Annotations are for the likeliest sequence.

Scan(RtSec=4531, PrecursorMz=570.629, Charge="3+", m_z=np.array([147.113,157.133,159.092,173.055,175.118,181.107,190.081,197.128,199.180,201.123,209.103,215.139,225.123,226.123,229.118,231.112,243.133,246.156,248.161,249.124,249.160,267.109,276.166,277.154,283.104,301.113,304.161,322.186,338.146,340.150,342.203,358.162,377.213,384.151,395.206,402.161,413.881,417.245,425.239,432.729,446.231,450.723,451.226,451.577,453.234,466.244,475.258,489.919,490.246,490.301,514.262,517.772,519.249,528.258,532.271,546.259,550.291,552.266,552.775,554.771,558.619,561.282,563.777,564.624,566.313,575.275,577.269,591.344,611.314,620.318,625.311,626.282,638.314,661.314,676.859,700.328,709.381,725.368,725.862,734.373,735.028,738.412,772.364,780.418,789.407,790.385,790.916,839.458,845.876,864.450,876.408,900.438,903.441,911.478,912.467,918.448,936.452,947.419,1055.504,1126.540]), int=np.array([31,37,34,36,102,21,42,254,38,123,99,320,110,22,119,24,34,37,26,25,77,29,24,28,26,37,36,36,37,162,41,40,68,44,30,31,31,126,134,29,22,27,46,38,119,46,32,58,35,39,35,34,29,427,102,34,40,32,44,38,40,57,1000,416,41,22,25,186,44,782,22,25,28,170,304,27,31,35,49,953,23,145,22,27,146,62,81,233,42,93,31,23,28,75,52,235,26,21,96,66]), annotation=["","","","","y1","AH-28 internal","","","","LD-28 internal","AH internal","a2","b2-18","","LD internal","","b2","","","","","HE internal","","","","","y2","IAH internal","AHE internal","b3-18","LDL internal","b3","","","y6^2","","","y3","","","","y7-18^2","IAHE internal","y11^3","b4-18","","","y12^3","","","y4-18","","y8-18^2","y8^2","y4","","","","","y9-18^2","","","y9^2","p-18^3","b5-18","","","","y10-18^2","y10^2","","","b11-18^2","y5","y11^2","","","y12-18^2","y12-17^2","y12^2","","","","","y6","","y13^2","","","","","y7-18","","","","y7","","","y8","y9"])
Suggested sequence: ELDLIAHEKEDIER, probability 99%
Molecular formula: C73H120N20O27
Calculated monoisotopic mass: 1708.8632 Da
Share of listed intensity explained: 71%
Bond coverage: 13 of 13
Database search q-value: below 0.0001
Protein: Polya polymerase (ABID13_001129, A0A3E2VL03)
Neutral mass: 1708.865 Da
Apparently also in the isolation window: DGQTFTLTTR (2+), giving b2 173.06, y2 276.17, b3 301.11, y3 377.21, b4 402.16, y5 591.34, y6 738.41, y7 839.46

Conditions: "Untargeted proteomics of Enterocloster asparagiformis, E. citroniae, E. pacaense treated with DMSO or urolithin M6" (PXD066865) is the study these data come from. The sample: material: cell lysate; treatment: vehicle (DMSO); time: 4 h. The digesting enzyme was trypsin. Which instrument? Orbitrap Fusion.